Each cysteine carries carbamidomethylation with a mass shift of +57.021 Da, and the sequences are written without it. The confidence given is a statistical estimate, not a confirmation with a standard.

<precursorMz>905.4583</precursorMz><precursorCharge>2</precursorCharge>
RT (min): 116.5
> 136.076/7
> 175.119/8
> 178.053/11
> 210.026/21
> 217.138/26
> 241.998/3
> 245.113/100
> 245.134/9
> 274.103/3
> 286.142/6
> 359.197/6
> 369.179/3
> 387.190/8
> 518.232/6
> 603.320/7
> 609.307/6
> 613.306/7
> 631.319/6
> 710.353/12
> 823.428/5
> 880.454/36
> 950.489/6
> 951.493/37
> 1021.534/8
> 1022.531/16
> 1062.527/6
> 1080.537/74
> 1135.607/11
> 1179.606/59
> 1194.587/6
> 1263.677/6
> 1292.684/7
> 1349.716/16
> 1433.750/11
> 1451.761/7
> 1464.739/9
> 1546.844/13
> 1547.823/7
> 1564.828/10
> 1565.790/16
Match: MLTDGLVEAGLTYEAAR
Est. probability: 99%
Chemical formula: C78H128N20O27S; Mass error: +2.3 ppm; Matched intensity: 61%; Bonds covered: 12 of 16; Measured neutral mass: 1808.902 Da
Peak assignments:
1080.54 → y10
1179.61 → y11
951.49 → y9
880.45 → y8
217.14 → a2
1349.72 → y13
1565.79 → y15
710.35 → y6
245.13 → b2
1464.74 → y14
387.19 → int(LTDG)
175.12 → y1
1292.68 → y12
613.31 → b6-H2O
603.32 → a6
136.08 → imm(Y)
1062.53 → y10-H2O
518.23 → b5
631.32 → b6
609.31 → y5
286.14 → int(DGL)
823.43 → y7
274.10 → int(TDG)

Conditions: The peptides come from proteins digested with trypsin. MS/MS acquired on Q Exactive.